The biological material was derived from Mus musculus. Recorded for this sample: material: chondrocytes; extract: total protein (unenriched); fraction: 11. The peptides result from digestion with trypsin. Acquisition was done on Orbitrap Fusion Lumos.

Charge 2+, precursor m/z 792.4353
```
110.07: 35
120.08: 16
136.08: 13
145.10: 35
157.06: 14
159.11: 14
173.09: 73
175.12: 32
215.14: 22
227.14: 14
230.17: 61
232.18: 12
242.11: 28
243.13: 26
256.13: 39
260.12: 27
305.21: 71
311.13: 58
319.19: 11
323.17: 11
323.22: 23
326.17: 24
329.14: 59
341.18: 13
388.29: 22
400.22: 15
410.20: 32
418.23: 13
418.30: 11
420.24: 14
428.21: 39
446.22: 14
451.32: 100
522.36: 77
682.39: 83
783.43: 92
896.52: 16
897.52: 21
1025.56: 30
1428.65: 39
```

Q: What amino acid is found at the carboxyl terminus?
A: Lysine (K)

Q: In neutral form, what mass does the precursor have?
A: 1582.856 Da, from (m/z − 1.00728) × 2.

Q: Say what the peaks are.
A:
y1	451.32
y2	522.36
y3	682.39
y4	783.43
y5	896.52
y6	1025.56
b2	173.09
b3	260.12
b5	446.22
b3-H2O	242.11
b4-H2O	329.14
b5-H2O	428.21
a2	145.10
a5	418.23
int. LT	215.14
int. IE	243.13
tag ion	305.21

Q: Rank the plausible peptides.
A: TASSVIELTC[+57.0215]AK[+304.2071] - high, 99%